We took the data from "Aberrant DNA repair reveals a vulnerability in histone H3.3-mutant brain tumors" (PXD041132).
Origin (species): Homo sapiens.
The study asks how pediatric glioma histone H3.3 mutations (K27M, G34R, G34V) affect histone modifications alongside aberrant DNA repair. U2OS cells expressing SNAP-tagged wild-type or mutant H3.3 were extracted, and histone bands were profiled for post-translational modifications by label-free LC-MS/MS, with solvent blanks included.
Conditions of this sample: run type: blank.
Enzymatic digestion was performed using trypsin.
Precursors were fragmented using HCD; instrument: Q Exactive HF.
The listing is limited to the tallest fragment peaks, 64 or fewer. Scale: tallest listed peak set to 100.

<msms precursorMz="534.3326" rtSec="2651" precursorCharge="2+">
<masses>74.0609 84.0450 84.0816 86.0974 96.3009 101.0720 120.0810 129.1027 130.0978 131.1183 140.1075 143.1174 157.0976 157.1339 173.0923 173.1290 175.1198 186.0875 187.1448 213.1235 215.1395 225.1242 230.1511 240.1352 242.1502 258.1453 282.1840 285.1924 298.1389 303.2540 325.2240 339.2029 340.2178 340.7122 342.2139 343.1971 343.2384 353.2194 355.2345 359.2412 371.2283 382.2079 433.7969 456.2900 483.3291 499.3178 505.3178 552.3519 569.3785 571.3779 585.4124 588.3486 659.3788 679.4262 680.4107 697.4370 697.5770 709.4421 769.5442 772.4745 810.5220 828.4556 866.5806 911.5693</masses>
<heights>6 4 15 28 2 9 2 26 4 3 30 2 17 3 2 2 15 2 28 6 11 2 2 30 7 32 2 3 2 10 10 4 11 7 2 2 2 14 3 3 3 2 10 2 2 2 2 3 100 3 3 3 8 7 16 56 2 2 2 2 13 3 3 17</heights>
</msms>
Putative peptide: GVTIQPLK(prop)R (confidence 90%)
Calculated monoisotopic mass: 1066.6499 Da | Precursor mass error: +0.7 ppm | Share of listed intensity explained: 73% | Species: Homo sapiens | Neutral mass: 1066.651 Da | Stretches of unproven order: G1-V2, P6-L7
Fragment annotation: y(4) = 569.3785; y(5) = 697.4370; b(3) = 258.1453; b(3)-18 = 240.1352; immonium L/I = 86.0974; internal TI-28 = 187.1448; a(2) = 129.1027; y(7) = 911.5693; b(2) = 157.0976; y(5)-17 = 680.4107; y(1) = 175.1198; b(4)-18 = 353.2194; y(6) = 810.5220; internal TI = 215.1395; immonium Q = 101.0720; internal IQ = 242.1502; y(5)-17^2+ = 340.7122; immonium T = 74.0609; immonium Q-17 = 84.0450; internal IQP = 339.2029; y(4)^2+ = 285.1924; y(4)-17 = 552.3519; b(4) = 371.2283; y(2) = 359.2412; y(2)-17 = 342.2139; internal TIQ = 343.1971; a(3) = 230.1511; y(7)^2+ = 456.2900